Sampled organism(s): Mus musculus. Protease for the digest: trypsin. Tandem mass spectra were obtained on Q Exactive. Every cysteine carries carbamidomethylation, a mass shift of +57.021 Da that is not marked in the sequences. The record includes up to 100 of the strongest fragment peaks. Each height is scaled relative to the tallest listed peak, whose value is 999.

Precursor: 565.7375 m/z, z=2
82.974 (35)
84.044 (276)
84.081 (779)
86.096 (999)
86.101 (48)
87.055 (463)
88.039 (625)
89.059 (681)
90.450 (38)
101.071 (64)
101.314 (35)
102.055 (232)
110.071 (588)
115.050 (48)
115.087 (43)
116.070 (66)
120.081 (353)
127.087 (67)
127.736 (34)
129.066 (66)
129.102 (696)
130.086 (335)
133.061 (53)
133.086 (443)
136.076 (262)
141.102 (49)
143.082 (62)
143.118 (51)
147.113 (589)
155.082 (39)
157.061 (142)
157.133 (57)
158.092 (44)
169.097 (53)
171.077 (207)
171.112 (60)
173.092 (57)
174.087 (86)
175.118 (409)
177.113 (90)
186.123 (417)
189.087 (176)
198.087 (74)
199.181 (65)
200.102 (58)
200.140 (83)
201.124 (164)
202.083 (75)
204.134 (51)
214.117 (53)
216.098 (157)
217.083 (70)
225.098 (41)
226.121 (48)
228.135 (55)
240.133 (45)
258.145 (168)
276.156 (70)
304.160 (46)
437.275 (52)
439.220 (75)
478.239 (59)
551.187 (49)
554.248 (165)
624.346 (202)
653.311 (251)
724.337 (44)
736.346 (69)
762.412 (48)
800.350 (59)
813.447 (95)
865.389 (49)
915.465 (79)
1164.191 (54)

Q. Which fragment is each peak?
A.
mz,ion
147.11,y1+
276.16,y2+
439.22,y3+
554.25,y4+
653.31,y5+
800.35,y6+
202.08,b2+
129.10,y1-H2O+
130.09,y1-NH3+
258.15,y2-H2O+
865.39,y7-CH4SO+
87.06,a1+
174.09,a2+
84.04,Imm-E-H2O
84.08,Imm-K-NH3
88.04,Imm-D
102.06,Imm-E
136.08,Imm-Y

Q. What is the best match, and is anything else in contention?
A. NSEM[Oxidation]VDYEK 0.99